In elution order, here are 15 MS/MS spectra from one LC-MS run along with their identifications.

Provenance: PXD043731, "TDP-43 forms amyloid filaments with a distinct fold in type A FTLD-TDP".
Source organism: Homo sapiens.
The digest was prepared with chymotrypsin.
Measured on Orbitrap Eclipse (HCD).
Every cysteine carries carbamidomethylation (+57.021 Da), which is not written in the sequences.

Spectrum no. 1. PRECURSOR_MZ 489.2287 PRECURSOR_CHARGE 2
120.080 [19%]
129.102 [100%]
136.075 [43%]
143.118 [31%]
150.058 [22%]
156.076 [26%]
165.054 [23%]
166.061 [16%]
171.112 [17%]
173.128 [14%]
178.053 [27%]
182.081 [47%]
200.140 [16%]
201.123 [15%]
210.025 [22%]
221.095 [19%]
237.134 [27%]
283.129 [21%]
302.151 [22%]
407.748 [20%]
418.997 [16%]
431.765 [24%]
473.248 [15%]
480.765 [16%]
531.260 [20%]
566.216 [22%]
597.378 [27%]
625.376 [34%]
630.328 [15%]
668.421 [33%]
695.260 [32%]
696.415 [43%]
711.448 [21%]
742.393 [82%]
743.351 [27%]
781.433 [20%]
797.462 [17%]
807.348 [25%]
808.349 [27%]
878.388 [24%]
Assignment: VADM(ox)SRPW
Reliability: fairly confident, 90%
Not ruled out: none in contention
Calculated monoisotopic mass: 976.4437 Da | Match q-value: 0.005 | Source protein: Cytoplasmic dynein 1 light intermediate chain 2 (DYNC1LI2, O43237)
Fragment annotation:
a2+ 143.118
b2+ 171.112
y2+ 302.151
y6-CH4SO+ 743.351
y6+ 807.348
y7+ 878.388

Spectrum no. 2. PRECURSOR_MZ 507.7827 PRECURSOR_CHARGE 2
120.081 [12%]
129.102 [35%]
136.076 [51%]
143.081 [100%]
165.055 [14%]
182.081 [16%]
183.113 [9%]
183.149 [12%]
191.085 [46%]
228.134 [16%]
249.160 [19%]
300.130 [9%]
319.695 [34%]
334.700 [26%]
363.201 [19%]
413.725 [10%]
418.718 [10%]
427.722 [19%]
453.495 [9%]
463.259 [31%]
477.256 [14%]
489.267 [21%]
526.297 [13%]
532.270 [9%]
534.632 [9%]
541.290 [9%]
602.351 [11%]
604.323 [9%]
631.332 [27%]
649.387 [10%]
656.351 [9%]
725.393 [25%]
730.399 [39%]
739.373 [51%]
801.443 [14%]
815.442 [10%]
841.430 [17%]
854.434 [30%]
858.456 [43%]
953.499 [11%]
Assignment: INNAIKNDL
Reliability: fairly confident, 90%
Not ruled out: none in contention
Calculated monoisotopic mass: 1013.5506 Da | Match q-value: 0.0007
Fragment annotation:
b2+ 228.134
y4+ 489.267
b5+ 526.297
y5+ 602.351
y6-NH3+ 656.351

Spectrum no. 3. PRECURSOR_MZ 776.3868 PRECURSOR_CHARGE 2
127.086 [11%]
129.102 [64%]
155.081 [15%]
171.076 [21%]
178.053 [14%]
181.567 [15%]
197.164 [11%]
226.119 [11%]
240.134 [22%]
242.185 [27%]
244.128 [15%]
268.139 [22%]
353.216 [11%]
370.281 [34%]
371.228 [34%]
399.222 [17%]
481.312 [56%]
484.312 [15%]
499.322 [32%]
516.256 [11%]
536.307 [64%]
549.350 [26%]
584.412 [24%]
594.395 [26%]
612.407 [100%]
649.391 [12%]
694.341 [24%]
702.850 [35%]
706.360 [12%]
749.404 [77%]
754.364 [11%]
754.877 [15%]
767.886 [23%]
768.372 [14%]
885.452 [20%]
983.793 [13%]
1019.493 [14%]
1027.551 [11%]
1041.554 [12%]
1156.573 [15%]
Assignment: (pyro)-QRQPSSPGPTPRNF
Reliability: fairly confident, 90%
Not ruled out: none in contention
Calculated monoisotopic mass: 1550.7590 Da | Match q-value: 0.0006 | Source protein: Alpha-1-syntrophin (SNTA1, Q13424)
Fragment annotation:
b2+ 268.139
y4-NH3+ 516.256
p-NH3++ 767.886
y8+ 885.452
b10+ 1019.493
y11+ 1156.573

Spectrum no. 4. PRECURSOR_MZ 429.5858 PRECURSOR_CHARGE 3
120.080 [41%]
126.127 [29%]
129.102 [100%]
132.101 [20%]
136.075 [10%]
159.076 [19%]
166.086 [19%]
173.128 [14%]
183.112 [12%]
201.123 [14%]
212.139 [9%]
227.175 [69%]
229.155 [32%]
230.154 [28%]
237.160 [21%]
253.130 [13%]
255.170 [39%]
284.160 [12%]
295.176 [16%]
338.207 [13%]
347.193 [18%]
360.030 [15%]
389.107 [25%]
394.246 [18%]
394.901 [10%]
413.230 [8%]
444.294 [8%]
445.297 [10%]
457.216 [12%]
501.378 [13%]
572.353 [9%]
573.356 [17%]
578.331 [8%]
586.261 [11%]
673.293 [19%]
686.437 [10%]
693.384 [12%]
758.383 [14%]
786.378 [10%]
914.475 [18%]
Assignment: NARDESIKKLL
Reliability: fairly confident, 90%
Not ruled out: none in contention
Calculated monoisotopic mass: 1285.7354 Da | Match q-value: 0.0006
Fragment annotation:
y1+ 132.101
y2-H2O+ 227.175
b4+ 457.216
y4+ 501.378
b10++ 578.331
b5+ 586.261
b6+ 673.293
a7+ 758.383
b7+ 786.378
b8+ 914.475

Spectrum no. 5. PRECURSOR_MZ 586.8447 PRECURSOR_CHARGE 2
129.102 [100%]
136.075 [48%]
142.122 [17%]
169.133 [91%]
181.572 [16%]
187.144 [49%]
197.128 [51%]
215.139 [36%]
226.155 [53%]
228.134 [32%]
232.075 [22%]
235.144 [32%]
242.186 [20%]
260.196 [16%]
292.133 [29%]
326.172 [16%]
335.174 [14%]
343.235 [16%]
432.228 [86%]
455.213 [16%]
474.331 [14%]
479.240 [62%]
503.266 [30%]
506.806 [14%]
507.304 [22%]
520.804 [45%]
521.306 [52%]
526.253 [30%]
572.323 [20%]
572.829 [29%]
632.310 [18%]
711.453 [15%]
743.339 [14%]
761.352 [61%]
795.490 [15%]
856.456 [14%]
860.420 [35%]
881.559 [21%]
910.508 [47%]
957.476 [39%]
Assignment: KAKGVQVVACL
Reliability: fairly confident, 90%
Not ruled out: none in contention
Calculated monoisotopic mass: 1171.6747 Da | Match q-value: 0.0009 | Source protein: Peroxiredoxin-5, mitochondrial (PRDX5, P30044)
Fragment annotation:
y2+ 292.133
b10++ 521.306
b7+ 711.453
b9+ 881.559

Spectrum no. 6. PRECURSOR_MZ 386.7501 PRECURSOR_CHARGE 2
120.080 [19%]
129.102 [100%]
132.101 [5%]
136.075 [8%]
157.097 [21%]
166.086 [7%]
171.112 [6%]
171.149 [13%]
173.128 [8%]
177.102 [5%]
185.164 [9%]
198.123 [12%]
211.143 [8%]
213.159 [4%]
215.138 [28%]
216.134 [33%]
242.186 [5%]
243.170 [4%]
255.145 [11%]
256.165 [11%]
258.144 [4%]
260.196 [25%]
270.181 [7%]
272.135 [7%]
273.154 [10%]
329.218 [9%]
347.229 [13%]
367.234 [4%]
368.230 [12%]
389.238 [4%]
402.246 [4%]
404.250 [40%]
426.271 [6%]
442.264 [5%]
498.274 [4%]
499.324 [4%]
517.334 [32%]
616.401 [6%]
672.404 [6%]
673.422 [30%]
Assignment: VGVLGSKL
Reliability: fairly confident, 85%
Not ruled out: VGVEKKL (doubtful, 10%)
Calculated monoisotopic mass: 771.4854 Da | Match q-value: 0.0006 | Source protein: N(G),N(G)-dimethylarginine dimethylaminohydrolase 1 (DDAH1, O94760)
Fragment annotation for the first candidate:
a2+ 129.102
y1+ 132.101
b2+ 157.097
int(LG) 171.112
int(VL-CO) 185.164
int(SK-H2O) 198.123
int(VL) 213.159
int(SK) 216.134
y2-H2O+ 242.186
y2-NH3+ 243.170
int(GSK-H2O) 255.145
b3+ 256.165
int(LGS) 258.144
y2+ 260.196
int(GVL) 270.181
int(GSK) 273.154
y3-H2O+ 329.218
y3+ 347.229
y4+ 404.250
b5+ 426.271
y5-H2O+ 499.324
y5+ 517.334
y6+ 616.401
y7+ 673.422

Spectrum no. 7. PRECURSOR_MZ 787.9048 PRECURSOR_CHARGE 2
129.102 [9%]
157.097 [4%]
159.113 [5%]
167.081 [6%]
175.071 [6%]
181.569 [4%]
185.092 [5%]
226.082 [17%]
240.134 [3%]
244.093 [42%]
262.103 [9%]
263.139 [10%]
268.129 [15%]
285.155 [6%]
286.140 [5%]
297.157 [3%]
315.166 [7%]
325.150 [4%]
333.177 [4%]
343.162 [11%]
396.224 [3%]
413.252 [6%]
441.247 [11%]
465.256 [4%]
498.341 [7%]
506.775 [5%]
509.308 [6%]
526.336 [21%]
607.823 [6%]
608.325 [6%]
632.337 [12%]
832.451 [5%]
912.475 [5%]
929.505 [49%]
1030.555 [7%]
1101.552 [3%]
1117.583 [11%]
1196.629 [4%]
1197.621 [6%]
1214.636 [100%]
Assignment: SSSVPSTPSISQREL
Reliability: confident, 99%
Not ruled out: none in contention
Calculated monoisotopic mass: 1573.7948 Da | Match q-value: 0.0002 | Source protein: Arf-GAP with GTPase, ANK repeat and PH domain-containing protein 3 (AGAP3, Q96P47)
Fragment annotation:
int(PS-CO) 157.097
int(PS-H2O) 167.081
b2+ 175.071
int(PS) 185.092
b3-H2O+ 244.093
b3+ 262.103
int(PST-H2O) 268.129
int(PST) 286.140
b4-H2O+ 343.162
y8++ 465.256
y9-H2O++ 506.775
y11++ 607.823
y11++ iso1 608.325
y5+ 632.337
y7+ 832.451
y8-NH3+ 912.475
y8+ 929.505
y9+ 1030.555
y10+ 1117.583
y11-H2O+ 1196.629
y11-NH3+ 1197.621
y11+ 1214.636

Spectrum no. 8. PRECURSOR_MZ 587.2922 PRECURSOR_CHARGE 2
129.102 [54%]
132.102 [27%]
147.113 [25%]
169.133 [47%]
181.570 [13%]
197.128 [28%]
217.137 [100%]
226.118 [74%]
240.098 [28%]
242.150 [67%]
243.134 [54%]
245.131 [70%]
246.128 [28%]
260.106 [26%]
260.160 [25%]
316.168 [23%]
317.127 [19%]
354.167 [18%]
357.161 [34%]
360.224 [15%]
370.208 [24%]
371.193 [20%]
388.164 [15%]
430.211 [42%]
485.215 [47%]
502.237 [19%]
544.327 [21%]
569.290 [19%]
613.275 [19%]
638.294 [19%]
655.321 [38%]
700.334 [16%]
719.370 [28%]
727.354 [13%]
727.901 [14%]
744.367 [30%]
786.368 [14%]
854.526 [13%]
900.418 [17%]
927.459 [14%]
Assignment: IMANPQMQQL
Reliability: confident, 99%
Not ruled out: none in contention
Calculated monoisotopic mass: 1172.5682 Da | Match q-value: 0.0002
Fragment annotation:
y1+ 132.102
a2+ 217.137
int(PQ) 226.118
y2-H2O+ 242.150
y2-NH3+ 243.134
b2+ 245.131
int(QM) 260.106
y2+ 260.160
b3+ 316.168
int(MAN) 317.127
int(PQM) 357.161
y3-H2O+ 370.208
y3-NH3+ 371.193
int(QMQ) 388.164
b4+ 430.211
int(PQMQ) 485.215
y4-NH3+ 502.237
int(PQMQQ) 613.275
b6-NH3+ 638.294
b6+ 655.321
y6+ 744.367
b7+ 786.368

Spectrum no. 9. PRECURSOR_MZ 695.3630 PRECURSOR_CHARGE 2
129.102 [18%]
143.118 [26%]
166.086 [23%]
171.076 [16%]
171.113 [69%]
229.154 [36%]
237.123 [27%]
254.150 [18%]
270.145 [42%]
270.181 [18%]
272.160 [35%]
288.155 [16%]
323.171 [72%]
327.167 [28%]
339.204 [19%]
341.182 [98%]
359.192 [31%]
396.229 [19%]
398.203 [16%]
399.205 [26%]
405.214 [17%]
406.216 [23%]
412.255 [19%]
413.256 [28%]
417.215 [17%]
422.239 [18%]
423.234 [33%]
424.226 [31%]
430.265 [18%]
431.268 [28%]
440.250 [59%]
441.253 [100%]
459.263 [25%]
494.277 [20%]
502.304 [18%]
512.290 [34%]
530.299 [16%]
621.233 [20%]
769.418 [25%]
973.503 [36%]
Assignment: VAVM(ox)PPHIGDQPL
Reliability: fairly confident, 90%
Not ruled out: none in contention
Calculated monoisotopic mass: 1388.7122 Da | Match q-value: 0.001 | Source protein: Flavin reductase (NADPH) (BLVRB, P30043)
Fragment annotation:
a2+ 143.118
b2+ 171.113
y2+ 229.154
b3+ 270.181
y3-H2O+ 339.204
b4-H2O+ 399.205
b4+ 417.215
y9+ 973.503

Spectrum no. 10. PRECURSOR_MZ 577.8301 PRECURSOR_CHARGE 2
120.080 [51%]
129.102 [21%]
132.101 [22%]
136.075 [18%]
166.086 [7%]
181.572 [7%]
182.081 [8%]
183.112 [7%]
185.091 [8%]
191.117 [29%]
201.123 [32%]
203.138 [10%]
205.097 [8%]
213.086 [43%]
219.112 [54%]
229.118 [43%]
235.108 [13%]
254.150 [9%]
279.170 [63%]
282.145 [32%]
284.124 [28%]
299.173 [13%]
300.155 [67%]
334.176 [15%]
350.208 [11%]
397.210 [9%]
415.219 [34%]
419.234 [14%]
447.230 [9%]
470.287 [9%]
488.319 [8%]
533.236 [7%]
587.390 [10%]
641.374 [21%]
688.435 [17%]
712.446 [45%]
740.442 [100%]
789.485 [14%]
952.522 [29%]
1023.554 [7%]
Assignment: NAVRSLVPDAL
Reliability: fairly confident, 90%
Not ruled out: none in contention
Calculated monoisotopic mass: 1153.6455 Da | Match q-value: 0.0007 | Source protein: Serine racemase (SRR, Q9GZT4)
Fragment annotation:
y1+ 132.101
y2+ 203.138
int(PDA) 284.124
y3-H2O+ 300.155
y4-H2O+ 397.210
y4+ 415.219
b6+ 641.374
a7+ 712.446
b7+ 740.442
b9+ 952.522
b10+ 1023.554

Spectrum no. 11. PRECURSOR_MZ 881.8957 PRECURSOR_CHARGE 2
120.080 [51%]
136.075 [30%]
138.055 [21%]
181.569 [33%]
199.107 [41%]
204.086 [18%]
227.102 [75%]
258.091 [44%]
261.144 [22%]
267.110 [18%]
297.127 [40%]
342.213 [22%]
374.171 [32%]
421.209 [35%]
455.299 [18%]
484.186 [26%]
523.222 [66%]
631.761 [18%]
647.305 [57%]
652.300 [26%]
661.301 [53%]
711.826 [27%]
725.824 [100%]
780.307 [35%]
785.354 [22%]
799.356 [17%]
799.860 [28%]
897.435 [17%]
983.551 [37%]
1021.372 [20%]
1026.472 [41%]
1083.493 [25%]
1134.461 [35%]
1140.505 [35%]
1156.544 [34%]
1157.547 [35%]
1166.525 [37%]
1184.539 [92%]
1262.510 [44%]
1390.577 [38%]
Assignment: (pyro)-QERINCLEGTHEFF
Reliability: confident, 99%
Not ruled out: none in contention
Calculated monoisotopic mass: 1761.7781 Da | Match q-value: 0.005 | Source protein: UBX domain-containing protein 6 (UBXN6, Q9BZV1)
Fragment annotation:
immonium F 120.080
b11-H2O++ 652.300
b11++ 661.301
b12++ 725.824
b13++ 799.356
b13++ iso1 799.860
b7+ 897.435
b8+ 1026.472
b9+ 1083.493
a10+ 1156.544
a10+ iso1 1157.547
b10-H2O+ 1166.525
b10+ 1184.539

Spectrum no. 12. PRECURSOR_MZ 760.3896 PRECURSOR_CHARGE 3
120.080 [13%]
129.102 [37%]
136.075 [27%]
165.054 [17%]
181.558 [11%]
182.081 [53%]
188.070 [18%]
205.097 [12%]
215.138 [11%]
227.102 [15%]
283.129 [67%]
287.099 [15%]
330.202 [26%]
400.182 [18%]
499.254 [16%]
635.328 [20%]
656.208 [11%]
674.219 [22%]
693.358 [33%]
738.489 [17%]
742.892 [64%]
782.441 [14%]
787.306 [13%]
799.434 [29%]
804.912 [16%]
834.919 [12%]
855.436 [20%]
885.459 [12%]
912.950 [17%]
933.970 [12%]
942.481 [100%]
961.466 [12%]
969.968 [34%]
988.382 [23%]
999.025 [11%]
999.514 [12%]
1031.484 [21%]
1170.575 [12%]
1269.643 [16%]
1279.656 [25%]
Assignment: KSPEYPEGRDIIVIGNDITY
Reliability: fairly confident, 90%
Not ruled out: none in contention
Calculated monoisotopic mass: 2278.1481 Da | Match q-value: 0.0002 | Source protein: Acetyl-CoA carboxylase 1 (ACACA, Q13085)
Fragment annotation:
immonium Y 136.075
y1+ 182.081
int(IT) 215.138
int(PE) 227.102
y2+ 283.129
int(GND) 287.099
int(IGND) 400.182
b12++ 693.358
b13++ 742.892
b14++ 799.434
b17-NH3++ 933.970
b17++ 942.481
b18++ 999.025

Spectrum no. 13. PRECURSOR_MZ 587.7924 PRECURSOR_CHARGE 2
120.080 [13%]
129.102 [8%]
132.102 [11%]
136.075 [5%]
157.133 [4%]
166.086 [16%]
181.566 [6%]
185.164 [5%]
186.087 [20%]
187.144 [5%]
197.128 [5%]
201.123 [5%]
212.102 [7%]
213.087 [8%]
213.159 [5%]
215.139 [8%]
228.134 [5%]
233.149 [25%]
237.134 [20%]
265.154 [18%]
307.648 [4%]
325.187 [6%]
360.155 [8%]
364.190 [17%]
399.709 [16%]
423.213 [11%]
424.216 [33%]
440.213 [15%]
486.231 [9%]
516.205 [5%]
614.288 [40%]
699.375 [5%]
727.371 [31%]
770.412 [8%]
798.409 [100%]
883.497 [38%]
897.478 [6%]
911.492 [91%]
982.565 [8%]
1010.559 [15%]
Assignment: GGIPPMSSTNTL
Reliability: fairly confident, 85%
Not ruled out: none in contention
Calculated monoisotopic mass: 1173.5700 Da
Fragment annotation:
y1+ 132.102
y2-H2O+ 215.139
b3+ 228.134
y2+ 233.149
b4+ 325.187

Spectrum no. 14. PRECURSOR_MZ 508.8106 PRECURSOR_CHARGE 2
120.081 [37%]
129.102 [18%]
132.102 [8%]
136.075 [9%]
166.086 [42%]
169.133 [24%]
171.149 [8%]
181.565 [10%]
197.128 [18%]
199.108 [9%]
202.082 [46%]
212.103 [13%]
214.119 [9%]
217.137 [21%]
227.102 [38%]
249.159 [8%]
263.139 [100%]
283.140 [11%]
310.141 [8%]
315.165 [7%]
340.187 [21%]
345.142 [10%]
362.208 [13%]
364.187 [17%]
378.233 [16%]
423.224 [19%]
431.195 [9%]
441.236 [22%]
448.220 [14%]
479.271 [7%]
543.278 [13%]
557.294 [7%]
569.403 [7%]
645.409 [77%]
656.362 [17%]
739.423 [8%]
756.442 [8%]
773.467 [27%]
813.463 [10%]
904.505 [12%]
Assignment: LKITIPNAF
Reliability: fairly confident, 90%
Not ruled out: none in contention
Calculated monoisotopic mass: 1015.6066 Da | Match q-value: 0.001
Fragment annotation:
immonium F 120.081
y1+ 166.086
y4-NH3+ 431.195
y4+ 448.220
b5+ 569.403

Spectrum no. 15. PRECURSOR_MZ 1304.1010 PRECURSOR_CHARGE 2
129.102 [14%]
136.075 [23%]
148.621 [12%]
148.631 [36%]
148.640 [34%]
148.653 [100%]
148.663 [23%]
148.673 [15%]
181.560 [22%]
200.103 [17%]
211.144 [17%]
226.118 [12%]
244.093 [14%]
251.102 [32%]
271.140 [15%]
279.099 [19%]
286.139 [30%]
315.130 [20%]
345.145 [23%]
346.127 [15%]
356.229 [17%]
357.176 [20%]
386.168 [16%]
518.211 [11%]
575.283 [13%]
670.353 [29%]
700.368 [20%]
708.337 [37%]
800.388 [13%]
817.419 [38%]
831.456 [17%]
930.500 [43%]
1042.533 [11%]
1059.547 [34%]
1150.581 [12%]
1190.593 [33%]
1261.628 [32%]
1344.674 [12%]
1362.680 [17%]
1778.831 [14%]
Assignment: NKINEAFIEMATTEDAQAAVDYY
Reliability: fairly confident, 90%
Not ruled out: none in contention
Calculated monoisotopic mass: 2606.1846 Da | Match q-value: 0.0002 | Source protein: Matrin-3 (MATR3, P43243)
Fragment annotation:
immonium Y 136.075
b2-NH3+ 226.118
int(AQA) 271.140
int(AVD) 286.139
int(NEA) 315.130
y2+ 345.145
int(TED) 346.127
b3+ 356.229
int(INE) 357.176
int(DAQA) 386.168
b6+ 670.353
b7-NH3+ 800.388
b7+ 817.419
b8+ 930.500
b9-NH3+ 1042.533
b9+ 1059.547
b10+ 1190.593
b11+ 1261.628
b12-H2O+ 1344.674
b12+ 1362.680
b16+ 1778.831